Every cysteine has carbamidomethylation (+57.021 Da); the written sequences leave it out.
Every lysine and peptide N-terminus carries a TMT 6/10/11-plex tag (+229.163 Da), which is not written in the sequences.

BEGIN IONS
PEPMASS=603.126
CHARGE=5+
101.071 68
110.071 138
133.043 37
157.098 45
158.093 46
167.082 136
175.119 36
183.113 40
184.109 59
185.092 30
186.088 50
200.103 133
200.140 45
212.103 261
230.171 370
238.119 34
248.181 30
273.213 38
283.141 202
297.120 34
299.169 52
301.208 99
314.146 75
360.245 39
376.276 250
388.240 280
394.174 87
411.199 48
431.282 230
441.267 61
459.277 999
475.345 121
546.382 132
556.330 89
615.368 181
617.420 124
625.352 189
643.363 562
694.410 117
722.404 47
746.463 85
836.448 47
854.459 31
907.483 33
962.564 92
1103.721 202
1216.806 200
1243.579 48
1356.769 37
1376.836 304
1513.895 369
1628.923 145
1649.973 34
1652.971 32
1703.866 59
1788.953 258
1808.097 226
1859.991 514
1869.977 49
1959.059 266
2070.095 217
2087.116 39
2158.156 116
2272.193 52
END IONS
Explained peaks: y1 +K 376.276, y2 +V 475.345, y3 +A 546.382, y4 +A 617.420, y5 +E 746.463, y6 +K 1103.721, y7 +L 1216.806, y8 +C 1376.836, y9 +H 1513.895, y10 +D 1628.923, y11 +C 1788.953, y12 +A 1859.991, y13 +V 1959.059, y14 +Q 2087.116, y15 +A 2158.156, y16 +N 2272.193, b1 +A 301.208, b2 +S 388.240, b3 +A 459.277, b4 +P 556.330, b5 +S 643.363, b7 +PN 854.459, y14-NH3 2070.095, b3-H2O 441.267, b5-H2O 625.352, b6-H2O 722.404, b7-H2O 836.448, b8-H2O 907.483, a1 273.213, a2 360.245, a3 431.282, a5 615.368, int(PS-CO) 157.098, int(NA-CO) 158.093, int(PS-H2O) 167.082, int(PN-CO) 184.109, int(PS) 185.092, int(NA) 186.088, int(AQ) 200.103, int(PN) 212.103, int(PNA) 283.141, int(NAQ) 314.146, int(PNAQ) 411.199, immonium Q 101.071, immonium H 110.071, immonium C(cam) 133.043, whole tag 230.171
Peptide call: ASAPSPNAQVACDHCLKEAAVK - 99%
PTMs: only the fixed ones
Monoisotopic mass: 3010.5937 Da
Intensity explained: 88%
Bonds covered: 21 of 21
Precursor neutral mass: 3010.594 Da
Residues the ladder does not order: none

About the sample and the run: This one is from Homo sapiens. Sample details: strain: iPSC line with NKX2-1 GFP and SFTPC tdTomato reporters; material: iPSC-derived alveolar epithelial type 2 cells; genotype: doxycycline-inducible KRAS G12D in AAVS1; extract: whole proteome; tmt mix: doxycycline vs vehicle. The digest was prepared with trypsin. Instrument used: Q Exactive HF-X. Fragment m/z values are singly charged equivalents where a charge could be assigned, and as recorded otherwise.